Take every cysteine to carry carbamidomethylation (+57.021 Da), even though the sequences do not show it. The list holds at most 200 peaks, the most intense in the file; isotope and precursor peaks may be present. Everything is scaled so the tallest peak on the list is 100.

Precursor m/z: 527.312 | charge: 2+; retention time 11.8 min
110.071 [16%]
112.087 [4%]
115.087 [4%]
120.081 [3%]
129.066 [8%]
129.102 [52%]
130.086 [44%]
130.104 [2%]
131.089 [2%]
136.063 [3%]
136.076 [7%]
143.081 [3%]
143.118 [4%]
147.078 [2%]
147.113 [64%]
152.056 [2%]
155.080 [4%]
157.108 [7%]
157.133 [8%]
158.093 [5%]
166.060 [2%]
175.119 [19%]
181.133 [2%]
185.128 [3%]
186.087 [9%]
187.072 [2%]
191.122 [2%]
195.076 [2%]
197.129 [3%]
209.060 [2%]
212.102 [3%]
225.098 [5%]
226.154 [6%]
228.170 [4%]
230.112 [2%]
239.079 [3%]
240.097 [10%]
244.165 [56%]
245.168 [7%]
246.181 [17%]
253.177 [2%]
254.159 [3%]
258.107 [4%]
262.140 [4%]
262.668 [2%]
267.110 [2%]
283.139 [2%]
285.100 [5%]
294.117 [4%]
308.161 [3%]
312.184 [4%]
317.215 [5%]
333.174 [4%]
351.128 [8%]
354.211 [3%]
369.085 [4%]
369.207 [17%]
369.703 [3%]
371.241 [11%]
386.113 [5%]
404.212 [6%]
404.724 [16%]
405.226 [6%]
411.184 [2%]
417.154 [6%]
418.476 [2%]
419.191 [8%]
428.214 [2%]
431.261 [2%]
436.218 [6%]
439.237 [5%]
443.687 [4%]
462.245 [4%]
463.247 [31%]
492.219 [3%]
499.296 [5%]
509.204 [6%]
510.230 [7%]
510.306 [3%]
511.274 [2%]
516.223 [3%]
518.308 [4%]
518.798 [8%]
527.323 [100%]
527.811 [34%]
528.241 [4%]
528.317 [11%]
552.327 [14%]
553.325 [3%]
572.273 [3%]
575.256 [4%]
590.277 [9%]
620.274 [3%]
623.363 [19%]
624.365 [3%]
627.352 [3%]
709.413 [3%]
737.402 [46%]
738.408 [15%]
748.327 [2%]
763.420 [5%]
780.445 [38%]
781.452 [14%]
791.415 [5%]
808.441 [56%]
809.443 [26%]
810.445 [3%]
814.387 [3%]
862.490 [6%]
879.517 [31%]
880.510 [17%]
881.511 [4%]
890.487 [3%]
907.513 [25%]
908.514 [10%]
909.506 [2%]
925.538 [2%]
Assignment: RPNAIANAVK 99%
Formula: C45H80N16O13
Theoretical neutral mass: 1052.6091 Da
Backbone bonds with an ion: 7 of 9
Stretches of unproven order: R1-P2, N3-A4
Peak labels:
  112.087 immonium R-NH3
  129.102 y1-H2O
  130.086 y1-NH3
  130.104 y1-H2O 13C
  131.089 y1-NH3 13C
  147.113 y1
  228.170 y2-H2O
  246.181 y2
  254.159 b2
  283.139 int(PNA)
  312.184 b6^2
  317.215 y3
  369.207 b7^2
  404.724 b8^2
  405.226 b8^2 13C
  431.261 y4
  439.237 b4
  518.308 precursor-H2O^2
  518.798 precursor-NH3^2
  552.327 b5
  553.325 b5 13C
  623.363 b6
  624.365 b6 13C
  709.413 a7
  737.402 b7
  738.408 b7 13C
  780.445 a8
  781.452 a8 13C
  791.415 b8-NH3
  808.441 b8
  809.443 b8 13C
  810.445 b8 13C2
  879.517 a9
  890.487 b9-NH3
  907.513 b9
  908.514 b9 13C

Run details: Digestion of the proteins employed trypsin. Instrument = Q Exactive; fragmentation = HCD.